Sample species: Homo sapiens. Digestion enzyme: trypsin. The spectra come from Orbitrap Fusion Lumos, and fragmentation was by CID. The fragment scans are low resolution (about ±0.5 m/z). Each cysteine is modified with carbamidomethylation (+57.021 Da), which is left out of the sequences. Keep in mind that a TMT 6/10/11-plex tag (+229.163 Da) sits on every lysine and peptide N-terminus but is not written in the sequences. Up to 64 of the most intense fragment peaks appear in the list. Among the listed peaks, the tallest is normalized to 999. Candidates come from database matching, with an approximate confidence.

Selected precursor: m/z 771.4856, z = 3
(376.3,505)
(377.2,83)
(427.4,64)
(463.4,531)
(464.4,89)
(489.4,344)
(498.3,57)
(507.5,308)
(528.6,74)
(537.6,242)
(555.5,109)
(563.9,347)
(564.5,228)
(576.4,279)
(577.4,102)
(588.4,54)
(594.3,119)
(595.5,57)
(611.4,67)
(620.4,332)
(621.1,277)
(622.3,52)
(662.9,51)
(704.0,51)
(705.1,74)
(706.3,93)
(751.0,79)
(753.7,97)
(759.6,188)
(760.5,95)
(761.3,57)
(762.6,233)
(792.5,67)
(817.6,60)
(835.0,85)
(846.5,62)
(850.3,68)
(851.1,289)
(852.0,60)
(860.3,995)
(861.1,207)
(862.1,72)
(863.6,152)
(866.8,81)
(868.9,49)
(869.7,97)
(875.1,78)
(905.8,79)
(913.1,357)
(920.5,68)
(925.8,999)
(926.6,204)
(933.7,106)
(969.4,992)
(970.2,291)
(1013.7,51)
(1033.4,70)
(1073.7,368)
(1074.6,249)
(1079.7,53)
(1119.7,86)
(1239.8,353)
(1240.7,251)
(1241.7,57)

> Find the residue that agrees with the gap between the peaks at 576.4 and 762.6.
The separation is 186.2, consistent with tryptophan (W) at residue mass 186.1.

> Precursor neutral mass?
(m/z − 1.00728) × 3 = 2311.435 Da.

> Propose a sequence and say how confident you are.
LIVPTIM(+15.99)LLPLTWLSK
Estimated probability: 99%

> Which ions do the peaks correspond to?
376.3,y(1)
377.2,y(1) 13C
463.4,y(2)
464.4,y(2) 13C
507.5,b(7)²⁺
537.6,y(7)²⁺
555.5,b(3)
563.9,b(8)²⁺
576.4,y(3)
577.4,y(3) 13C
594.3,y(8)²⁺
611.4,b(9)-H2O²⁺
620.4,b(9)²⁺
762.6,y(4)
846.5,y(5)-NH3
860.3,b(13)-H2O²⁺
863.6,y(5)
866.8,b(6)
925.8,b(14)²⁺
969.4,b(15)²⁺
1013.7,b(7)
1073.7,y(7)
1074.6,y(7) 13C
1239.8,b(9)
1240.7,b(9) 13C

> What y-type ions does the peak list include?
y1, y2, y3, y4, y5, y7 and y8.

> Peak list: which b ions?
b3, b6, b7, b8, b9, b14 and b15.

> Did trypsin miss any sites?
None.

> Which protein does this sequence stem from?
NADH-ubiquinone oxidoreductase chain 4 (MT-ND4, P03905), residues 4 to 19.